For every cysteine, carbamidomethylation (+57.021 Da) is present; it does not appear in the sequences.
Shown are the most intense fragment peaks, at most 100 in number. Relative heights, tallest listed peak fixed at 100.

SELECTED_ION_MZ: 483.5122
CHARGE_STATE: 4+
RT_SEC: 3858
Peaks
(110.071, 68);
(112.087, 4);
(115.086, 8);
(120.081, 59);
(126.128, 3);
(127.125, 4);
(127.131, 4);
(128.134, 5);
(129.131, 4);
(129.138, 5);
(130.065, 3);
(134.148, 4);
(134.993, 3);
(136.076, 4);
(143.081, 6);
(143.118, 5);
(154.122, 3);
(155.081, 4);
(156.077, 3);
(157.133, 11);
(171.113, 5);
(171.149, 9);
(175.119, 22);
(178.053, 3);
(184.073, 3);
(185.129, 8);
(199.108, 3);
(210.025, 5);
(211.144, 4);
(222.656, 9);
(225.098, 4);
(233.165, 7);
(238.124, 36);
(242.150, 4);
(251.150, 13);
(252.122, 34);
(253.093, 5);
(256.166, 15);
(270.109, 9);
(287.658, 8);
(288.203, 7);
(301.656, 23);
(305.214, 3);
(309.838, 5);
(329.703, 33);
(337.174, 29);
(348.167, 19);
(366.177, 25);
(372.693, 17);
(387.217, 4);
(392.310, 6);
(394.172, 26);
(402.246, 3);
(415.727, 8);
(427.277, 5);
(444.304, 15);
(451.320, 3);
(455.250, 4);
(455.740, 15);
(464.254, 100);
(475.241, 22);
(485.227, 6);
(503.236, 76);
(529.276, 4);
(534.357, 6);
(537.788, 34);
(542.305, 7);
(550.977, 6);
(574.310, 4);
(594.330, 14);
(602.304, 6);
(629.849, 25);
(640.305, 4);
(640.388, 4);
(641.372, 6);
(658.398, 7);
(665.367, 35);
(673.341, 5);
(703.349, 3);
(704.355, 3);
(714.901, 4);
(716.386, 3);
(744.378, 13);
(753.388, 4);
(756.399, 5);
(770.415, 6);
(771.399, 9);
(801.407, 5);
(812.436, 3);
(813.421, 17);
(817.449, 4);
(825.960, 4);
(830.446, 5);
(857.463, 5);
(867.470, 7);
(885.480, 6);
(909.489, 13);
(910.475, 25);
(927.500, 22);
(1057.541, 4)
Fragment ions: 110.071: Imm-H, 112.087: Imm-R-NH3, 115.086: int AA-CO, 120.081: Imm-F, 143.081: int AA, 143.118: int VA-CO, 155.081: int PG, 157.133: int AL-CO, 171.113: int VA, 175.119: y1, 185.129: int AL, 222.656: y3++, 225.098: int DH-CO, 242.150: int VAA, 251.150: b2, 252.122: b4++, 253.093: int DH, 256.166: int AAL, 270.109: int PGD, 288.203: y2, 301.656: b5++, 309.838: y8+++, 329.703: y5++, 337.174: b6++, 348.167: b3-H2O, 366.177: b3, 372.693: b7++, 387.217: y6++, 415.727: y7++, 427.277: y3-NH3, 444.304: y3, 455.250: y8-H2O++, 455.740: y8-NH3++, 464.254: y8++, 475.241: a4, 485.227: b4-H2O, 503.236: b4, 529.276: y9-NH3++, 537.788: y9++, 542.305: y4-NH3, 574.310: a5, 594.330: y10++, 602.304: b5, 629.849: y11++, 640.305: int PGDVDR, 640.388: y5-H2O, 641.372: y5-NH3, 658.398: y5, 665.367: y12++, 673.341: b6, 714.901: y13++, 716.386: a7, 744.378: b7, 756.399: y6-NH3, 812.436: y7-H2O, 813.421: y7-NH3, 830.446: y7, 857.463: b8, 909.489: y8-H2O, 910.475: y8-NH3, 927.500: y8, 1057.541: y9-NH3
Suggested sequence: HLDHVAALFPGDVDRLR
ID confidence: secure
Modified residues: none; Formula: C86H135N27O24; Monoisotopic mass: 1930.0173 Da; Explained intensity: 81%; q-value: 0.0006

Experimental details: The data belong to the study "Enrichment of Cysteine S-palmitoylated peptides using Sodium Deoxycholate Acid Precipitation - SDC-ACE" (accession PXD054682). Species in the dataset: Acyrthosiphon pisum and Mus musculus. Recorded for this sample: material: tissue membrane protein fraction (pooled TMT mix of six tissues); tmt channels: kidney, heart, brain, liver, brown adipose tissue, white adipose tissue (2 replicates each), tissue mixture; extract: SDC-ACE enriched de-palmitoylated peptides; method: TMTpro labelling, high pH RP fractionation, Orbitrap Exploris 480, HCD; fraction: high pH fraction 01. Enzyme used for proteolysis: trypsin. For these spectra the fragmentation method was HCD.